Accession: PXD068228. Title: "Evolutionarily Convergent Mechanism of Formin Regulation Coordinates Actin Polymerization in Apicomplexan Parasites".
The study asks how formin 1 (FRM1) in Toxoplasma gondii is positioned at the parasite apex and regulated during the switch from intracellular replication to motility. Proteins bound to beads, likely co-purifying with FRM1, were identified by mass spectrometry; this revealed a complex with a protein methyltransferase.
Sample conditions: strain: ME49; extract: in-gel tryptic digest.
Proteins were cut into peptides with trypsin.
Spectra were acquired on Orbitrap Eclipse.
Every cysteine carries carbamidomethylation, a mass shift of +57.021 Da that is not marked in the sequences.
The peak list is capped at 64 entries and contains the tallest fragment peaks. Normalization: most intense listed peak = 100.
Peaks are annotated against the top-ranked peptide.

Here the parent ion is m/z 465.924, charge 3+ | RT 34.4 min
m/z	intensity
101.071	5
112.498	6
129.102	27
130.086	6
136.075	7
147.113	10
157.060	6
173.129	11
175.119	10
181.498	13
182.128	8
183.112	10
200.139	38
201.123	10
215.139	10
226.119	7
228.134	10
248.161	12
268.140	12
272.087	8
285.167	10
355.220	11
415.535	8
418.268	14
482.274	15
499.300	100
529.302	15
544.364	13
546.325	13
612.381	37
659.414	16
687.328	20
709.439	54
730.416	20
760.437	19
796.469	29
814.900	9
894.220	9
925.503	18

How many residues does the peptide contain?
The peptide has 12 residues.

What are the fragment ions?
101.07,Q immonium
200.14,a2
215.14,y2
228.13,b2
285.17,QR internal
355.22,y6^2
482.27,y4-NH3
499.30,y4
612.38,y5
687.33,b6
709.44,y6
796.47,y7
925.50,y8

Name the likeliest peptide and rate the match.
NLDKESPLQRPV
Probability: 0.99

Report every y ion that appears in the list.
y2, y4, y5, y6, y7 and y8.

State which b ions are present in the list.
b2 and b6.

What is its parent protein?
NADPH-glutathione reductase (TGME49_219130, S8G8P1), residues 628 to 639.